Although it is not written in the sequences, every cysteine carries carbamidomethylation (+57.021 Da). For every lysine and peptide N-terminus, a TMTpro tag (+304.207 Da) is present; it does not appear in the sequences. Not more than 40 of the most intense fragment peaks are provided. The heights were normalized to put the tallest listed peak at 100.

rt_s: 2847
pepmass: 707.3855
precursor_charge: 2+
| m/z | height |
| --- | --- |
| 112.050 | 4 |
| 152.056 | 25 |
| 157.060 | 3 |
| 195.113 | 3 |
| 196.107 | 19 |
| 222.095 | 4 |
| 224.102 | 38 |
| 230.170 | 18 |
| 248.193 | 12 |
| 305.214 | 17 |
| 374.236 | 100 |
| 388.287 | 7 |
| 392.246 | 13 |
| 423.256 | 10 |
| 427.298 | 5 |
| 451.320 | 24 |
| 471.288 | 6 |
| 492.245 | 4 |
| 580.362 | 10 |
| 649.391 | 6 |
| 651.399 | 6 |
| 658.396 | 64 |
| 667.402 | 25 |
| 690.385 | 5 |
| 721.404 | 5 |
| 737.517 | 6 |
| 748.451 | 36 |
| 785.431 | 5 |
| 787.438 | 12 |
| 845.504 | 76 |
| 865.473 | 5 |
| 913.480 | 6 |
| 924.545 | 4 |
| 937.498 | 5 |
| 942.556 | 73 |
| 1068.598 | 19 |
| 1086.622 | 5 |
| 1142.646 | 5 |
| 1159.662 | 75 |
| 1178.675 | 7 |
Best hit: S(ph)PPPAEK, 0.99
Modified residues: phosphorylation on S1
Precursor error: +0.2 ppm
Explained intensity: 44%
Bond coverage: 6 of 6
Annotation:
451.320	y1
580.362	y2
651.399	y3
748.451	y4
845.504	y5
423.256	y5^2
942.556	y6
924.545	y6-H2O
471.288	b2-H3PO4
865.473	b6-H3PO4
658.396	p-H3PO4^2
195.113	int PP
492.245	int PPPAE
305.214	intact tag

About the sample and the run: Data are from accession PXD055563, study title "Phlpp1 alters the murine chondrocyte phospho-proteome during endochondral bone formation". Sampled organism(s): Mus musculus. Recorded for this sample: material: chondrocytes; extract: phosphopeptide enriched (Fe-NTA); fraction: 03. The proteins underwent trypsin digestion. The experiment used Orbitrap Fusion Lumos as its mass spectrometer.